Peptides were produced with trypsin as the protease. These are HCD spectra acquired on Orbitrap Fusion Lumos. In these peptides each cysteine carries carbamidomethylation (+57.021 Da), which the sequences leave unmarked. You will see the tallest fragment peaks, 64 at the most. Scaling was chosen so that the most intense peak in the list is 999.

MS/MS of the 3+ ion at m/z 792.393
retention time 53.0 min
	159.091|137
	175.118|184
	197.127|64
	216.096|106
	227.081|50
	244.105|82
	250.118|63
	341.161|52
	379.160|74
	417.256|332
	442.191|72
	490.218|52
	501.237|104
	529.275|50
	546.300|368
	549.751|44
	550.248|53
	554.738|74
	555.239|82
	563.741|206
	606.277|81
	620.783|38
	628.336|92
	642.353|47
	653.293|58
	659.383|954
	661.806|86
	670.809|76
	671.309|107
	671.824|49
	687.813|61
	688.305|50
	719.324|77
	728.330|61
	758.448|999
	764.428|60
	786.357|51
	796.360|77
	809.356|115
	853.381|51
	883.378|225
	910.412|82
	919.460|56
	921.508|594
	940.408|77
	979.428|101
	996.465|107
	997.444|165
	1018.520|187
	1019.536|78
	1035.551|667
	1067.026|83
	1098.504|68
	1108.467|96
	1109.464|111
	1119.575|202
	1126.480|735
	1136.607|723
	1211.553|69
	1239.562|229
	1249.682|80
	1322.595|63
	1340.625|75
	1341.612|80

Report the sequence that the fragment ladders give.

The precursor appears at m/z 792.393 with charge 3+; its neutral mass is 2374.157 Da.

y fragments, read from the C-terminus, starting with one water and one proton (19.018):
y1 175.118: +156.100 = R
y(n) 417.256: +242.138 = a mass that would fit E + L/I, or K + N
y(n) 546.300: +129.044 = E
y(n) 659.383: +113.083 = L/I
y(n) 758.448: +99.065 = V
y(n) 921.508: +163.060 = Y
y(n) 1035.551: +114.043 = N
y(n) 1136.607: +101.056 = T
y(n) 1249.682: +113.075 = L/I
Mass difference, last y ion to MH+: 1125.48 = a gap (residues unknown)

b-ion series, N-terminus onward, starting at 1.007 (a proton):
b2 244.105: +243.098 = a mass that would fit D + Q, or E + N, or G + W
b3 341.161: +97.056 = P
b(n) 796.360: +455.199 = a gap (residues unknown)
b(n) 853.381: +57.021 = G
b(n) 910.412: +57.031 = G
b(n) 997.444: +87.032 = S
b(n) 1126.480: +129.036 = E
b(n) 1239.562: +113.082 = L/I
b(n) 1340.625: +101.063 = T

Together the steps give [243.098 Da]P[455.199 Da]GGSELTNYVLE[242.138 Da]R, with each open stretch written as its mass. L = Leu or Ile.

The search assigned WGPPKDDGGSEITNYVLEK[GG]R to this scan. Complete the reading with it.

WG accounts for the 243.098 gap (calc. 243.101).
PKDD accounts for the 455.199 gap (calc. 455.202).
K[GG] accounts for the 242.138 gap (calc. 242.138).
Calculated mass 2374.155 Da; observed 2374.157 Da.

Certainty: near certain
Fragment assignments:
* 159.091 = immonium W
* 175.118 = y1
* 216.096 = int. TN
* 244.105 = b2
* 341.161 = b3
* 379.160 = int. TNY
* 417.256 = y2
* 490.218 = b10-H2O++
* 529.275 = y3-NH3
* 546.300 = y3
* 554.738 = b11-H2O++
* 555.239 = b11-NH3++
* 563.741 = b11++
* 642.353 = y4-NH3
* 659.383 = y4
* 661.806 = b13-H2O++
* 670.809 = b13++
* 671.309 = b13++ iso1
* 719.324 = b14-NH3++
* 758.448 = y5
* 796.360 = b7
* 809.356 = b15++
* 853.381 = b8
* 910.412 = b9
* 921.508 = y6
* 979.428 = b10-H2O
* 997.444 = b10
* 1018.520 = y7-NH3
* 1035.551 = y7
* 1108.467 = b11-H2O
* 1109.464 = b11-NH3
* 1119.575 = y8-NH3
* 1126.480 = b11
* 1136.607 = y8
* 1239.562 = b12
* 1249.682 = y9
* 1322.595 = b13-H2O
* 1340.625 = b13